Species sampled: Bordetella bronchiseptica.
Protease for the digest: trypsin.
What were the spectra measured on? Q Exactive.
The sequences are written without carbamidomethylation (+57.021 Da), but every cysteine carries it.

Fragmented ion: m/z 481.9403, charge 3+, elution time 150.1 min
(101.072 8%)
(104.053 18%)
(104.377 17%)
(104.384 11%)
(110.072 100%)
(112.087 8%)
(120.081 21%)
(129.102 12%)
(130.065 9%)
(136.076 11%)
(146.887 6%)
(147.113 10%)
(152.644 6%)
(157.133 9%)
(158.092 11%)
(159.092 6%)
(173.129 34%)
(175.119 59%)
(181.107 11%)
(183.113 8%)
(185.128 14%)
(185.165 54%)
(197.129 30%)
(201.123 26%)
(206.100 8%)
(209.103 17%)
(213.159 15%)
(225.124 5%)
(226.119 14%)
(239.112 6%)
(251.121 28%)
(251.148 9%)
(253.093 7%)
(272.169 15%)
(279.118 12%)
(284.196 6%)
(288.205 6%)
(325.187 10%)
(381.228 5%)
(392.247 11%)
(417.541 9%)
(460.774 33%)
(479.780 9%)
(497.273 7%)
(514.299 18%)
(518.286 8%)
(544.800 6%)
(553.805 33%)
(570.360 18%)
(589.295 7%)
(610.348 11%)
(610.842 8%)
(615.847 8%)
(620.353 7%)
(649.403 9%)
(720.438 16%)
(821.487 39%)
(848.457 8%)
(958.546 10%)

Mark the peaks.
{"y1 +R": 175.119, "y4 +PLE": 514.299, "y6(2+) +LR": 392.247, "y7(2+) +H": 460.774, "y8(2+) +D": 518.286, "y9(2+) +A": 553.805, "y10(2+) +L": 610.348, "b2 +[Gln->pyro-Glu]-QL": 225.124, "y1-17": 158.092, "y4-17": 497.273, "y9-18(2+)": 544.800, "a2": 197.129, "imm. Q": 101.072, "imm. H": 110.072, "imm. R-17": 112.087}

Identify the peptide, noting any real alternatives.
[Gln->pyro-Glu]-QLLADHLRPLER
Estimated confidence: very high, 99%
Probable co-eluting peptide: VLSLAHTAVLVYR (3+, m/z 481.29): b2 213.159, y5 649.403, y6 720.438, y7 821.487, y8 958.546